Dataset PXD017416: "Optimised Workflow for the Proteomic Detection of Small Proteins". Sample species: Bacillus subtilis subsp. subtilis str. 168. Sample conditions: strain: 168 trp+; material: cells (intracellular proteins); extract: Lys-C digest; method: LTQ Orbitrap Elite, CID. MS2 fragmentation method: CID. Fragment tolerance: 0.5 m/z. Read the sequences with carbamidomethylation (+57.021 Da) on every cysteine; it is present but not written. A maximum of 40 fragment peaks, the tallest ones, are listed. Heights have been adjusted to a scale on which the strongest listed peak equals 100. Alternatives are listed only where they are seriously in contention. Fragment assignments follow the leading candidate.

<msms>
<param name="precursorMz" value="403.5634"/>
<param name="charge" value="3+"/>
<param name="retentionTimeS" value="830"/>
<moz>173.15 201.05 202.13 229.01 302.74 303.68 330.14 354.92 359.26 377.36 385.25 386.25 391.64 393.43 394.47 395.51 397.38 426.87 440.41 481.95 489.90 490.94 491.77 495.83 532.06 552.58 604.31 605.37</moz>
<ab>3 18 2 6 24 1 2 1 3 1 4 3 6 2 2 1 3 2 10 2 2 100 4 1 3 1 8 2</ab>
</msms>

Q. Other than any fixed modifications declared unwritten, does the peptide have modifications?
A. The answer is no.

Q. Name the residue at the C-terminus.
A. Residue: lysine (K).

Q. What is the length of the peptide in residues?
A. 10 amino acid residues.

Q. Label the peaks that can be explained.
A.
  440.41 y7^2
  490.94 y8^2
  229.01 b2
  201.05 a2

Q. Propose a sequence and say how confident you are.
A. DITGYRSIRK
Posterior probability: 98%

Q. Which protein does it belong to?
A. Putative cysteine protease YraA (yraA, O06006), residues 119 to 128.

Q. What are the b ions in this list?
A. b2.

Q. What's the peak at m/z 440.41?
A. At m/z 440.41: y7^2, corresponding to the last 7 residues (GYRSIRK), charge 2+.

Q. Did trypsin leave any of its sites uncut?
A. The sequence shows 2: after R6 and R9.